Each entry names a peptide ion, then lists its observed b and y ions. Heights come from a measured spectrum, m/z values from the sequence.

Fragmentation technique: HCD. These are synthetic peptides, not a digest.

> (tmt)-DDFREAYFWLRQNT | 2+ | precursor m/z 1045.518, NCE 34
234.108 3 y2
345.197 30 b1
362.167 4 y3
460.224 55 b2
518.268 9 y4
563.772 3 b7^2
607.292 6 b3
631.352 4 y5
637.306 9 b8^2
730.346 12 b9^2
742.376 6 y11^2
763.394 7 b4
786.888 9 b10^2
815.910 100 y12^2
817.432 9 y6
864.938 22 b11^2
873.423 46 y13^2
892.436 4 b5
928.968 7 b12^2
963.473 7 b6
964.500 10 y7
985.989 13 b13^2
1126.537 4 b7
1127.563 7 y8
1198.600 12 y9
1273.605 3 b8
1327.643 10 y10
1459.684 4 b9
1572.768 3 b10

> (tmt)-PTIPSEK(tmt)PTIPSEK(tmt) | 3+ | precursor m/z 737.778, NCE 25
345.205 2 y4^2
376.276 14 y1
428.271 8 b2
500.797 3 y7^2
505.318 2 y2
541.355 39 b3
592.350 5 y3
606.374 64 b7^2
654.900 4 b8^2
679.426 33 y8^2
689.403 75 y4
705.424 45 b9^2
743.948 2 y9^2
761.966 100 b10^2
787.464 2 y10^2
802.487 4 y5
835.990 87 y11^2
854.482 15 b6
892.532 8 y12^2
903.535 2 y6
918.530 13 b13^2
943.056 5 y13^2
1000.588 29 y7

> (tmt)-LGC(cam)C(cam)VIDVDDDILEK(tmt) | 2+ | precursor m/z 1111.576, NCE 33
343.254 45 b1
376.276 100 y1
400.276 17 b2
505.318 50 y2
560.306 22 b3
618.402 44 y3
720.337 42 b4
731.486 57 y4
819.405 47 b5
846.513 45 y5
932.490 34 b6
961.540 34 y6
1047.516 78 b7
1076.567 24 y7
1146.585 17 b8
1175.636 44 y8
1261.612 25 b9
1290.663 26 y9
1376.639 17 b10
1403.747 15 y10
1491.666 29 b11
1604.750 10 b12
1879.898 3 y14

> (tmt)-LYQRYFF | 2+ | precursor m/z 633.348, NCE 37
166.086 25 y1
313.155 28 y2
343.254 98 b1
395.742 100 b4^2
477.274 23 b5^2
506.318 100 b2
550.808 35 b6^2
632.319 18 y4
634.376 61 b3
760.378 19 y5
790.477 4 b4
923.441 81 y6

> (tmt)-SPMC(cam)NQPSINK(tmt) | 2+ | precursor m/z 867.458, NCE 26
317.202 75 b1
376.276 23 y1
490.319 34 y2
545.295 13 b3
595.313 3 y8^2
603.403 8 y3
690.435 6 y4
705.326 13 b4
709.360 75 y10^2
787.488 100 y5
819.369 16 b5
915.546 13 y6
947.428 62 b6
1029.589 14 y7
1044.480 1 b7
1131.512 6 b8
1189.620 13 y8
1244.596 15 b9
1320.660 4 y9
1358.639 13 b10
1417.713 57 y10

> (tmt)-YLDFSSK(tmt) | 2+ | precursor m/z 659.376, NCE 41
376.276 30 y1
393.234 77 b1
463.308 28 y2
506.318 22 b2
550.340 29 y3
621.345 100 b3
697.408 40 y4
768.413 14 b4
812.435 18 y5
855.445 10 b5
925.519 13 y6
942.477 3 b6